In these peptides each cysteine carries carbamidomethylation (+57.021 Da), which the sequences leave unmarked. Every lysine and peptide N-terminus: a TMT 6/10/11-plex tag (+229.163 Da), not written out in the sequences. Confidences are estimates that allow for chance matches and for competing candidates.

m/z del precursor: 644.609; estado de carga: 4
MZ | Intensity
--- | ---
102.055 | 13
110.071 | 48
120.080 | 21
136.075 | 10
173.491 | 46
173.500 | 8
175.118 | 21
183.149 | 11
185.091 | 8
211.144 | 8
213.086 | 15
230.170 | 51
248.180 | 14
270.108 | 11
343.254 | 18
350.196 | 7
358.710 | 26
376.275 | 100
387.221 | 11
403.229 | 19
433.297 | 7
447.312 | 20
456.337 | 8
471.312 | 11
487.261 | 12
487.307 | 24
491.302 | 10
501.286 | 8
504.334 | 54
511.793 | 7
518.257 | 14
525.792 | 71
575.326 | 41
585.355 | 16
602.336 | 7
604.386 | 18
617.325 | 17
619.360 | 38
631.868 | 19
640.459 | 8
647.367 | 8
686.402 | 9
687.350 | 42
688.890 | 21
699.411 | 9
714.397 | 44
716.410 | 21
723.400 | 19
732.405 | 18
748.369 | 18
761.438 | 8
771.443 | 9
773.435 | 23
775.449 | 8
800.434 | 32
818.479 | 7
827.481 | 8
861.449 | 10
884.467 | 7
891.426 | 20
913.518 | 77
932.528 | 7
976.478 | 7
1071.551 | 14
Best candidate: DGVADILHVLNSPLEGPDQK
Assignment confidence: confident, 99%
Could also be: none in contention
Elemental formula: C108[13C]8H189N27[15N]2O36
Calculated mass: 2574.4059 Da
Share of listed intensity explained: 63%
Bonds covered: 14 of 19
Observed mass: 2574.407 Da
Stretches of unproven order: D1-V3, A4-D5, P13-E15
Assignments: 102.055 imm(E); 110.071 imm(H); 183.149 PL-CO internal; 185.091 SP internal; 211.144 PL internal; 213.086 PD internal; 230.170 tag ion; 270.108 GPD internal; 350.196 y_4-NH3++; 358.710 y_4++; 376.275 y_1; 387.221 y_5++; 487.307 y_2-NH3; 501.286 b_3; 504.334 y_2; 525.792 b_8++; 575.326 b_9++; 602.336 y_3-NH3; 619.360 y_3; 631.868 b_10++; 687.350 b_5; 688.890 b_11++; 716.410 y_4; 723.400 b_12-H2O++; 732.405 b_12++; 773.435 y_5; 800.434 b_6; 884.467 y_6-H2O; 913.518 b_7

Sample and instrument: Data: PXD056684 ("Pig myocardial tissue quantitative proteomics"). Sample from Sus scrofa domesticus. Experimental condition: strain: Large White; material: myocardial tissue. Peptides were produced with trypsin as the protease. The measurements used Orbitrap Fusion as the mass spectrometer and HCD for fragmentation.